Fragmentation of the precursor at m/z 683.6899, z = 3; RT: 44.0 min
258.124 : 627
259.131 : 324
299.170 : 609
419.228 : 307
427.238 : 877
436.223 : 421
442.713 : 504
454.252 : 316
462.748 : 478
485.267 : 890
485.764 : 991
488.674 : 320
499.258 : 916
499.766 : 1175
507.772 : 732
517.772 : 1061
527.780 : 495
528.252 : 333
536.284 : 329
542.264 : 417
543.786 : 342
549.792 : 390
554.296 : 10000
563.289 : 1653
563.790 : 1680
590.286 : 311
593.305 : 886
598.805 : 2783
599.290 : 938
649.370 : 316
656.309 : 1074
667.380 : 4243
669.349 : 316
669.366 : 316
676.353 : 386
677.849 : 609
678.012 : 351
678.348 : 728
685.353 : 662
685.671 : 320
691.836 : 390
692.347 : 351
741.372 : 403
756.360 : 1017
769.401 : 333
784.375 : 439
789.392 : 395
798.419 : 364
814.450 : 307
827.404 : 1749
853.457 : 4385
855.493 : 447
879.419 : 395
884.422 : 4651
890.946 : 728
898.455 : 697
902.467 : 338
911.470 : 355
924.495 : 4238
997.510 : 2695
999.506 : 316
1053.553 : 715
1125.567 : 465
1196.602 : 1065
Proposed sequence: DLLNHYAGLQAWIPFYK
Estimated confidence: confident, 99%
Chemical formula: C100H141N23O24; Error: -2.0 ppm; Cleavages seen: 9 of 16; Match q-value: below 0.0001; Precursor neutral mass: 2048.048 Da; Order not shown by the fragments: D1-H5, P14-K17
Annotated peaks:
554.296: y4
884.422: b8
853.457: y6
667.380: y5
924.495: y7
598.805: b11(2+)
997.510: b9
827.404: b7
563.790: b10(2+) M+1
563.289: b10(2+)
1196.602: b11
756.360: b6
499.258: b9(2+)
593.305: b5
427.238: y6(2+)
678.348: prec-17(3+) M+1
258.124: internal AW
299.170: internal GLQ
442.713: b8(2+)
462.748: y7(2+)
1125.567: b10
691.836: b12(2+)
678.012: prec-17(3+)
902.467: y15-17(2+)
528.252: internal LNHY
536.284: y4-18
590.286: b11-17(2+)

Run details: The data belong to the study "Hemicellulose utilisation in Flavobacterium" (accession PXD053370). Organism: Flavobacterium sp. F52. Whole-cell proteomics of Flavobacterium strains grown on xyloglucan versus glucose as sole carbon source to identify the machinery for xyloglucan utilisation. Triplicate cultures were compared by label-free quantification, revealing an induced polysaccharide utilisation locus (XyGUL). The peptides come from proteins digested with trypsin. The spectra were recorded on Orbitrap Fusion.